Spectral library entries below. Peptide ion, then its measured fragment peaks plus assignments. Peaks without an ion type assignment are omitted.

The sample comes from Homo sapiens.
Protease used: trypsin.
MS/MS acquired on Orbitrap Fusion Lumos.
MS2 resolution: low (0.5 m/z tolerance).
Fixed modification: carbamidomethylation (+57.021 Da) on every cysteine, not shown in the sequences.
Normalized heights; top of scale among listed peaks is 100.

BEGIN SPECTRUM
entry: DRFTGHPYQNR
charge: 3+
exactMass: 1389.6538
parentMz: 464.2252
|mass|Height|label|
|---|---|---|
|136.08|36|Imm-Y|
|175.17|14|y(1)|
|289.12|14|y(2) or b(5)^2|
|339.32|100|y(5)^2|
|357.56|32|b(6)^2|
|417.23|50|y(3)|
|426.18|32|y(10)^3|
|577.21|62|b(5)|
|578.28|17|b(5) isotope|
|580.31|50|y(4)|
|581.32|12|y(4) isotope|
|677.40|84|y(5)|
|678.33|26|y(5) isotope|
|714.37|39|b(6)|
|715.37|18|b(6) isotope|
END SPECTRUM
Confidence: near certain